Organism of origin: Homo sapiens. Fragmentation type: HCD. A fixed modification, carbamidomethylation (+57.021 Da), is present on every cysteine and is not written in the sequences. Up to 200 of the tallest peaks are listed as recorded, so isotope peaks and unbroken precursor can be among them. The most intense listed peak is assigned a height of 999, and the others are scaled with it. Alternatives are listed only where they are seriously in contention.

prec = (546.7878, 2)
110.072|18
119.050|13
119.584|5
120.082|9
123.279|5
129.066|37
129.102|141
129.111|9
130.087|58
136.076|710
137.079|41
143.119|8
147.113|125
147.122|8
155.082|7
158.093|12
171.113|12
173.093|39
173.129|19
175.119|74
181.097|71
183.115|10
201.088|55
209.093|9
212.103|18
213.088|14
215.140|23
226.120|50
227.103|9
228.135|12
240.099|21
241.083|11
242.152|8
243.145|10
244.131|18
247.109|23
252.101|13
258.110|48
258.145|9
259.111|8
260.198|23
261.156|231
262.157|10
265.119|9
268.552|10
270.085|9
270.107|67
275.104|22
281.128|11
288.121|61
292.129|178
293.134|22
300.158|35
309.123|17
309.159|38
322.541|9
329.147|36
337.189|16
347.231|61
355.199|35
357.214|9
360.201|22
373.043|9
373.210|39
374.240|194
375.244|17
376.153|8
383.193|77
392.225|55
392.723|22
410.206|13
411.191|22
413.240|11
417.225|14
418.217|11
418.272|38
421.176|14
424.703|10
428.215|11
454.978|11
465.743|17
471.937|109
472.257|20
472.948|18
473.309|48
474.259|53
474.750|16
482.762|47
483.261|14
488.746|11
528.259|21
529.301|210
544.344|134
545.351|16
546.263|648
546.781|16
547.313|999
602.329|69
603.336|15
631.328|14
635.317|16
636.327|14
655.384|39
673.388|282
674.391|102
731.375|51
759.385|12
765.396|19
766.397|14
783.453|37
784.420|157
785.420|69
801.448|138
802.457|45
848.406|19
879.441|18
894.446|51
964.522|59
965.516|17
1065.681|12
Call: GAYQEAVINK
ID confidence: almost certain
Modifications: none | Molecular formula: C48H77N13O16 | Precursor mass error: -0.1 ppm | Matched intensity: 47% | Protein: AT-rich interactive domain-containing protein 4B (ARID4B, Q4LE39) | Protein's organism: Homo sapiens | Neutral mass: 1091.561 Da
Fragment matches: b2 129.07, y1-H2O 129.10, y1-NH3 130.09, imm Y 136.08, imm Y isotope 137.08, internal AV-CO 143.12, y1 147.11, internal AV 171.11, internal EA-CO 173.09, internal EA 201.09, internal IN 228.14, internal QE-H2O 240.10, y2-H2O 243.15, y2-NH3 244.13, internal QE 258.11, internal QE isotope 259.11, y2 261.16, y2 isotope 262.16, b3 292.13, b3 isotope 293.13, internal EAV 300.16, internal QEA 329.15, y3-NH3 357.21, y3 374.24, y3 isotope 375.24, y7-H2O++ 392.23, internal EAVI 413.24, internal QEAV 428.22, y4 473.31, y8++ 482.76, y8++ isotope 483.26, y5 544.34, y5 isotope 545.35, y6-H2O 655.38, y6 673.39, y6 isotope 674.39, y7-NH3 784.42, y7-NH3 isotope 785.42, y7 801.45, y7 isotope 802.46